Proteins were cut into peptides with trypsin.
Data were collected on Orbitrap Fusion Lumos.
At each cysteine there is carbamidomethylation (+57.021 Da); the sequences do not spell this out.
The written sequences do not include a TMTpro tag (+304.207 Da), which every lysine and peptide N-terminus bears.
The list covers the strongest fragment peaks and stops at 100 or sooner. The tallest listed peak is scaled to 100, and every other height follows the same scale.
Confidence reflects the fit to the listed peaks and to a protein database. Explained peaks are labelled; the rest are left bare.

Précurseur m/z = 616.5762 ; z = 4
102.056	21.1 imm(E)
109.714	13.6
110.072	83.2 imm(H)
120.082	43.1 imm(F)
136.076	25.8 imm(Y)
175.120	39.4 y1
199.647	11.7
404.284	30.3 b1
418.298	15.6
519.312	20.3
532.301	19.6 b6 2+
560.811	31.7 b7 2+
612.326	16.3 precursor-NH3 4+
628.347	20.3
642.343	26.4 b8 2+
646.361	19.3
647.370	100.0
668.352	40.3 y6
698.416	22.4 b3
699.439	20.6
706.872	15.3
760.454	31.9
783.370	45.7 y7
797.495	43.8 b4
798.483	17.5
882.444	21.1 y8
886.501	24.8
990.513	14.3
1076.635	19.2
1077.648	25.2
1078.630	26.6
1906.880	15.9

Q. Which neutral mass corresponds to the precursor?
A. By the relation M = (m/z − 1.00728) × 4, M is 2462.276 Da.

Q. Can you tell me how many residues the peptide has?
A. Its length is 19 residues.

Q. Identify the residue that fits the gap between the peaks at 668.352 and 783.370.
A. For a gap of 115.018, the match is aspartate (D), with residue mass 115.027.

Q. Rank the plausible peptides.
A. VFFVHEGYQGLVDGGEHIR 99%